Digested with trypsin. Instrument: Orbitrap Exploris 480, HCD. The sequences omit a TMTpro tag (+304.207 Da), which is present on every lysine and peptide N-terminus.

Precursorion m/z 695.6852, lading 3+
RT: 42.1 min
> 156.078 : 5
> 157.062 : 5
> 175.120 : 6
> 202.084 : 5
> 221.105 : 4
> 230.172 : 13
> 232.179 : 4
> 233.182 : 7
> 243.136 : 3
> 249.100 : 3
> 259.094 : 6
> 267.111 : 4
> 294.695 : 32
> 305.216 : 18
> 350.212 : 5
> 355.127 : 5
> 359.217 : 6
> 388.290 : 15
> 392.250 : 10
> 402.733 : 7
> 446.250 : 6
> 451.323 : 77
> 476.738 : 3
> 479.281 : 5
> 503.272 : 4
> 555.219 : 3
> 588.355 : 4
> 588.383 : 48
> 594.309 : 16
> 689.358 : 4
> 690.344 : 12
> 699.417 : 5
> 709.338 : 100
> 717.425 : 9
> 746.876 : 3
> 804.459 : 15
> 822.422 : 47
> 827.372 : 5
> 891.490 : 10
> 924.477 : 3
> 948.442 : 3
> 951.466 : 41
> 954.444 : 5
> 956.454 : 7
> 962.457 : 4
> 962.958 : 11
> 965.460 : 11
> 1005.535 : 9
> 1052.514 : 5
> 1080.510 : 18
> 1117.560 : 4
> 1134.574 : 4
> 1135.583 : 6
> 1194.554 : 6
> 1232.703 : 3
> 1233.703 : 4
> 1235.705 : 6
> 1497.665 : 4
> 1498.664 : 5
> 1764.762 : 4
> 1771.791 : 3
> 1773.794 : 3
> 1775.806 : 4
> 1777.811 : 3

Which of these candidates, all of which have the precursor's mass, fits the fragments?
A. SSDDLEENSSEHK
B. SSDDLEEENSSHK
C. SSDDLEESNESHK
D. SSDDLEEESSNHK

A: SSDDLEENSSEHK. b and y ions with a match: 21 for A, 14 for B, 16 for C and 14 for D.

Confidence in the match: 99%
Annotated peaks:
451.32 y1
588.38 y2
294.70 y2^2
717.43 y3
359.22 y3^2
804.46 y4
402.73 y4^2
891.49 y5
446.25 y5^2
1005.54 y6
503.27 y6^2
1134.57 y7
392.25 b1
479.28 b2
594.31 b3
709.34 b4
822.42 b5
951.47 b6
1080.51 b7
1194.55 b8
1497.67 b11
699.42 y3-H2O
350.21 y3-H2O^2
1117.56 y7-NH3
1052.51 a7
202.08 int(NS)
243.14 int(LE)
249.10 int(EH-H2O)
259.09 int(EE)
267.11 int(EH)
305.22 cleaved tag
1135.58 y7 M+1
1498.66 b11 M+1